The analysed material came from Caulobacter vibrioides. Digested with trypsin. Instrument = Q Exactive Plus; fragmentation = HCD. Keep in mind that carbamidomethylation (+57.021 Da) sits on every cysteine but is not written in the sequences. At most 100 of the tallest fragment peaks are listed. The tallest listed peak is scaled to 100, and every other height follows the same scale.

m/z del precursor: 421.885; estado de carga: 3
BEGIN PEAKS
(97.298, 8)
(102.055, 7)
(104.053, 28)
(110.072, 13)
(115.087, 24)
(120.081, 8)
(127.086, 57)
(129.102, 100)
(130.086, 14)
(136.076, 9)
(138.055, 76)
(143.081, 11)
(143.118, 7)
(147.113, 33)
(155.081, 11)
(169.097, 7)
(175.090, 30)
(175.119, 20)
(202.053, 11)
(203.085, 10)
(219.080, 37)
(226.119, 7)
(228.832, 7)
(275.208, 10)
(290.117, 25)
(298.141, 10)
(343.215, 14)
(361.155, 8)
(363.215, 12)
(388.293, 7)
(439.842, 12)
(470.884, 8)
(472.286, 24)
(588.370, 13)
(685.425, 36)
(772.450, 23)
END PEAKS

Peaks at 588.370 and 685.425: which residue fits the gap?
It works out to 97.055, which fits proline (P) (residue mass 97.053).

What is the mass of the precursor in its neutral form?
Subtract 1.00728 from the m/z and multiply the result by 3: 1262.633 Da.

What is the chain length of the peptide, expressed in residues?
Number of residues: 12.

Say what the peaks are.
129.102 y1-18, 219.080 b2, 685.425 y6, 147.113 y1, 104.053 M immonium, 290.117 b3, 772.450 y7, 343.215 y6^2+, 130.086 y1-17, 588.370 y5, 155.081 b2-64, 298.141 internal-PAE, 275.208 y2, 361.155 b4, 102.055 E immonium, 388.293 y3, 226.119 b3-64

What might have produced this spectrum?
AM(ox)AAMSPAELKK
Probability: 0.99

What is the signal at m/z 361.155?
At m/z 361.155: b4, corresponding to the first 4 residues (AMAA), charge 1+.

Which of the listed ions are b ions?
b2, b3 and b4.

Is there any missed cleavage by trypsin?
missed=1; after K11.

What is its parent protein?
Acetyl-coenzyme A carboxylase carboxyl transferase subunit alpha (accA, B8H2N7), residues 294 to 305.